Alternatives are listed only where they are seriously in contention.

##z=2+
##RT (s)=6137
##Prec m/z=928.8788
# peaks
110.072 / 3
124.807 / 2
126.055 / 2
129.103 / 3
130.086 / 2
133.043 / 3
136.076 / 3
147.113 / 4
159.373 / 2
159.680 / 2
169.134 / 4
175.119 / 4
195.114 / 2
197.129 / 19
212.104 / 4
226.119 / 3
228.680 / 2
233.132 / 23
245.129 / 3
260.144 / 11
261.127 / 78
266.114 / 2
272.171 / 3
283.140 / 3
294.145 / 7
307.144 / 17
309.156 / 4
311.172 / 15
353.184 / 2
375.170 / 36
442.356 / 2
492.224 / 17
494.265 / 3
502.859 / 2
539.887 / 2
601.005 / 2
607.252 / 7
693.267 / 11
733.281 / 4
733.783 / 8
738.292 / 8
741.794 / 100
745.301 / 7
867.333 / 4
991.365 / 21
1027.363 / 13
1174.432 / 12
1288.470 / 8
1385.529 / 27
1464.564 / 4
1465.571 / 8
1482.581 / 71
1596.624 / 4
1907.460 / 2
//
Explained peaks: 129.103 [y1-H2O] | 130.086 [y1-NH3] | 133.043 [immonium C(cam)] | 147.113 [y1] | 195.114 [int(PP)] | 197.129 [b2-CH4SO] | 212.104 [int(NP)] | 233.132 [a2] | 261.127 [b2] | 307.144 [y2] | 309.156 [int(NPP)] | 311.172 [b3-CH4SO] | 375.170 [b3] | 492.224 [y4] | 607.252 [y5] | 693.267 [y11^2+] | 733.281 [y12-NH3^2+] | 733.783 [y12-NH3^2+ M+1] | 738.292 [y6] | 741.794 [y12^2+] | 745.301 [int(PPNFC(cam)E)] | 867.333 [y7] | 1027.363 [y8] | 1174.432 [y9] | 1288.470 [y10] | 1385.529 [y11] | 1464.564 [y12-H2O] | 1465.571 [y12-H2O M+1] | 1482.581 [y12] | 1596.624 [y13]
Match: M(ox)LNPPNFC(cam)EMDGQC(cam)K (0.99)
Modified residues: oxidation on M1, carbamidomethylation on C8 and carbamidomethylation on C14 | Calculated mass: 1855.7361 Da | Intensity explained: 85% | Bonds covered: 12 of 14 | Organism: Homo sapiens | Measured neutral mass: 1855.743 Da | Residues whose order the peaks leave open: M1-L2, G12-Q13

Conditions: The sample derives from Homo sapiens. Experimental condition: material: stimulated saliva; extract: LysC and trypsin digest; method: nano-LC C18 reversed phase, Q Exactive HF, top12 DDA HCD. The spectra were recorded with HCD fragmentation.